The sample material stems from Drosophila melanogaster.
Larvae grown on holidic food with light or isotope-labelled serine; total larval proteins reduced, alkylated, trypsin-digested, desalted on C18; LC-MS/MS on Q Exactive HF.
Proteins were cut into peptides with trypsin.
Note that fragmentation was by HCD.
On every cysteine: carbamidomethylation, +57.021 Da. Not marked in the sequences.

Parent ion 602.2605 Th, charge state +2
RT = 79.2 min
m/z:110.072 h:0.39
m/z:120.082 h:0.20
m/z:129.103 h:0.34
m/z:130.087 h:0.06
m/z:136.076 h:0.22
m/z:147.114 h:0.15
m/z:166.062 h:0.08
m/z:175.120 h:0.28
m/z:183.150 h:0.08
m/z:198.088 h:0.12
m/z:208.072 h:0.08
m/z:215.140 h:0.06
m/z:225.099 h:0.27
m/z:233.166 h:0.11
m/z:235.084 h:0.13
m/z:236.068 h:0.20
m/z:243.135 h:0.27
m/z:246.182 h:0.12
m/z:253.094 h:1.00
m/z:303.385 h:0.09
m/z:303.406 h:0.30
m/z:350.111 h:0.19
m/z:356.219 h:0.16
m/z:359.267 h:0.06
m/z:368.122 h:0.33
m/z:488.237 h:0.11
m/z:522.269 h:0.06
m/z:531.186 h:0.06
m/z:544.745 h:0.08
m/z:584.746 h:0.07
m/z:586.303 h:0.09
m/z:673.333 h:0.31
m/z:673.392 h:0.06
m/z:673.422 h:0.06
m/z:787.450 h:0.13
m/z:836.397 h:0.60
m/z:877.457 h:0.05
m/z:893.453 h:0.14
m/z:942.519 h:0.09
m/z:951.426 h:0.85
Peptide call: DHDYSTYFR
How sure: 99%
Close rivals: none
Mods: none
Formula: C54H70N14O18
Calculated mass: 1202.4993 Da
Precursor mass error: +6.0 ppm
Cleavages seen: 6 of 8
Observed mass: 1202.506 Da
Order taken from the database: T6-F8
Annotated peaks:
- 253.094: b2
- 951.426: y7
- 836.397: y6
- 110.072: imm H
- 368.122: b3
- 673.333: y5
- 175.120: y1
- 225.099: a2
- 136.076: imm Y
- 120.082: imm F
- 350.111: b3-H2O
- 235.084: b2-H2O
- 586.303: y4
- 544.745: y8 2+
- 531.186: b4